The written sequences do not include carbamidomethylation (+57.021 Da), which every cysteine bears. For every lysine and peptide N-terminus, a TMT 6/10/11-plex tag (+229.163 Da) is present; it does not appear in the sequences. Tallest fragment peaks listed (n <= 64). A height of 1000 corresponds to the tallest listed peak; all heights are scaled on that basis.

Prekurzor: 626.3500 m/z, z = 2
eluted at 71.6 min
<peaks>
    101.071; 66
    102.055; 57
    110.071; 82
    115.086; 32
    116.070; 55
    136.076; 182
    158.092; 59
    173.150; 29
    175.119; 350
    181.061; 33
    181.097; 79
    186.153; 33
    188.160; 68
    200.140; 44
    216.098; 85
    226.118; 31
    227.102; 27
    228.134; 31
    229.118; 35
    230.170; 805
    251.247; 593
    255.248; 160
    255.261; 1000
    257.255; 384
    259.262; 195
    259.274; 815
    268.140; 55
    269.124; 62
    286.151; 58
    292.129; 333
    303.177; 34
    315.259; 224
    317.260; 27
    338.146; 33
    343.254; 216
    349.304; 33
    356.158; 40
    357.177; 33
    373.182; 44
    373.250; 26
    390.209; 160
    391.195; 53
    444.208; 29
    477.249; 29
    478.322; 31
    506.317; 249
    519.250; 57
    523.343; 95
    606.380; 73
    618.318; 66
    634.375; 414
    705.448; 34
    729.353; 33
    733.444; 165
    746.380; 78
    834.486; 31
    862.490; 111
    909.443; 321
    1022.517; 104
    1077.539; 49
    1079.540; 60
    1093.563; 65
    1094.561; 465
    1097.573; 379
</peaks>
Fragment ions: 175.119: y1, 303.177: y2, 390.209: y3, 519.250: y4, 618.318: y5, 746.380: y6, 909.443: y7, 343.254: b1, 506.317: b2, 634.375: b3, 733.444: b4, 862.490: b5, 158.092: y1-NH3, 286.151: y2-NH3, 373.182: y3-NH3, 729.353: y6-NH3, 315.259: a1, 478.322: a2, 606.380: a3, 705.448: a4, 834.486: a5, 357.177: internal QVE, 391.195: internal YQV, 444.208: internal QVES, 101.071: imm(Q), 102.055: imm(E), 136.076: imm(Y), 230.170: whole tag
Ranked matches:
- IYQVESQR, probability 0.99
Mods: only the fixed ones | Molecular formula: C52[13C]4H91N14[15N]O17 | Precursor error: +2.6 ppm | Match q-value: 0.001 | Source protein: Arachidonate 5-lipoxygenase (MGAL_10B037563, A0A8B6EVT8) | Position in protein: 177-184 | Order taken from the database: none

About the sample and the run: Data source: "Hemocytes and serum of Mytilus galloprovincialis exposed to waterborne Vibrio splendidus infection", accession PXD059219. Taxonomy: Mytilus galloprovincialis. The sample: run type: fraction series; material: hemocytes; tmt mix: 5 control and 5 Vibrio splendidus infected pools; fraction: high pH fraction 3. Proteins were digested with trypsin. Instrument for these spectra: LTQ Orbitrap Elite.